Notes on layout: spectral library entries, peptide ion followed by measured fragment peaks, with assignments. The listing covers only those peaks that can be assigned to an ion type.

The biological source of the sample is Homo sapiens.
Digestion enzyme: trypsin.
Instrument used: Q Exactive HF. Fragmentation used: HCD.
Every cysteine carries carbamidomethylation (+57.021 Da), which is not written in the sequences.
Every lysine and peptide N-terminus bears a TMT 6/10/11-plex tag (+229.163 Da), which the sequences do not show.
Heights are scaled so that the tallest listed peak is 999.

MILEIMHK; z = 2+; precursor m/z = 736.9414
110.072 228 immonium H
199.181 28 internal IL-CO
215.139 25 internal LE-CO
227.175 22 internal IL
230.170 999 whole tag
243.134 30 internal LE
269.107 32 internal MH
333.216 182 a1
356.219 31 internal ILE
361.211 446 b1
376.276 370 y1
446.300 87 a2
469.298 131 internal ILEI
474.295 314 b2
513.335 292 y2
559.385 31 a3
587.379 174 b3
644.375 196 y3
688.426 81 a4
716.421 587 b4
757.459 86 y4
801.511 38 a5
829.505 240 b5
868.492 24 y5-H2O
886.503 68 y5
960.546 108 b6
999.586 82 y6
1097.607 23 b7
1112.669 50 y7
ID confidence: near certain

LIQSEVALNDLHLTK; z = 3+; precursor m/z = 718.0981
110.072 999 immonium H
157.134 71 internal AL-CO
185.129 52 internal AL
216.098 61 internal QS
223.155 177 internal LH-CO
228.134 97 internal LN
230.077 56 internal ND
230.170 880 whole tag
251.150 266 internal LH
315.259 191 a1
343.161 97 internal LND
343.254 395 b1
364.236 97 y4 2+
376.276 455 y1
456.338 242 b2
459.313 46 y2-H2O
477.324 798 y2
584.397 259 b3
590.408 664 y3
653.419 94 b4-H2O
671.430 189 b4
727.467 222 y4
772.477 133 a5
782.462 61 b5-H2O
800.472 691 b5
840.550 71 y5
871.544 57 a6
899.540 326 b6
970.578 328 b7
1083.663 65 b8
1312.732 142 b10
ID confidence: near certain